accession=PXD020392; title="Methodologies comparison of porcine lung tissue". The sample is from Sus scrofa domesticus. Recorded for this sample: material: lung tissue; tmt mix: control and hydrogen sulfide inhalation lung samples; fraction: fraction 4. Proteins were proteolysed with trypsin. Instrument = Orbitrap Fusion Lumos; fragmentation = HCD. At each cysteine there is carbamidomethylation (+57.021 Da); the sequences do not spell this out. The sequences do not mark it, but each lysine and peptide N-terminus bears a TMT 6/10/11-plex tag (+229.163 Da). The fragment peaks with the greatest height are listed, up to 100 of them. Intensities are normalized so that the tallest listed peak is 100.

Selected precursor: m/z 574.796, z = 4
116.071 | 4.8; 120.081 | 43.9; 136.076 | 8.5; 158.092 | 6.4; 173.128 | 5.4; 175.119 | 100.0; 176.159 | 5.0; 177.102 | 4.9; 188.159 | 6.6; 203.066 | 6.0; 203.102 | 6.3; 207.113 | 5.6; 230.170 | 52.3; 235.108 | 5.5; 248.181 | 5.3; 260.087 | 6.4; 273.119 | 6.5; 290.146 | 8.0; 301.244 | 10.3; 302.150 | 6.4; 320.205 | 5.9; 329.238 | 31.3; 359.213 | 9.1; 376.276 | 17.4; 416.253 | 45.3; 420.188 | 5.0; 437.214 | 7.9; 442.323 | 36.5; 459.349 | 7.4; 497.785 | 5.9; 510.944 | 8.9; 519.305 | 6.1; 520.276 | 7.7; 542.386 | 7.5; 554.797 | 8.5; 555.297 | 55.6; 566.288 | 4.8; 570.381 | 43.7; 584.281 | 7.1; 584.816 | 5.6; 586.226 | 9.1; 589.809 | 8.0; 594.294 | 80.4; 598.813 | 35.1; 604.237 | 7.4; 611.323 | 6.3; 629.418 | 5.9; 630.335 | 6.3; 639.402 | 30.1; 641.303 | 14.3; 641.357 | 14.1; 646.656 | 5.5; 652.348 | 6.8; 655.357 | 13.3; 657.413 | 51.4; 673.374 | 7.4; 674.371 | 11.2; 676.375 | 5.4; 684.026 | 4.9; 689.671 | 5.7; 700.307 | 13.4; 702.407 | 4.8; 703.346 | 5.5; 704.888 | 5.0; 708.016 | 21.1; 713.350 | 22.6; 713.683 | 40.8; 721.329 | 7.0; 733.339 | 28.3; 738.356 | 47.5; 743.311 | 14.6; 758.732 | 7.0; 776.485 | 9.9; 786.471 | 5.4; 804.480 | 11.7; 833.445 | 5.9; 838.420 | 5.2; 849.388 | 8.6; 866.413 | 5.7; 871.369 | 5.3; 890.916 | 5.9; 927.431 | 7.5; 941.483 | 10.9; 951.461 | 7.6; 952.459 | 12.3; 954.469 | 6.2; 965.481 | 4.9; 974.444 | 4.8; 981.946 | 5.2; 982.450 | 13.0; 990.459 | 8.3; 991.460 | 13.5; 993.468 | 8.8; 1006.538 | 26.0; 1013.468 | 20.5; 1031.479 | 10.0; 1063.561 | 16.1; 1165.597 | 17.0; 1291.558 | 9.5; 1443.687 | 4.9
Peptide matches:
* EKDYDSLVQPGFFDR with a sodium ion in place of a proton (+21.982 Da) (unlocalised) (0.90)
Neutral mass: 2295.155 Da
Fragment annotation:
m/z 120.081: Imm-F
m/z 136.076: Imm-Y
m/z 158.092: y(1)-NH3
m/z 175.119: y(1)
m/z 230.170: intact tag
m/z 273.119: y(2)-NH3
m/z 290.146: y(2)
m/z 302.150: PGF internal
m/z 359.213: b(1)
m/z 416.253: b(3)++
m/z 420.188: y(3)-NH3
m/z 437.214: y(3)
m/z 497.785: b(4)++
m/z 566.288: b(5)++
m/z 584.281: y(4)
m/z 641.303: y(5)
m/z 646.656: y(14)+++
m/z 721.329: y(6)-NH3
m/z 733.339: y(12)++
m/z 738.356: y(6)
m/z 849.388: y(7)-NH3
m/z 866.413: y(7)
m/z 965.481: y(8)
m/z 1165.597: y(10)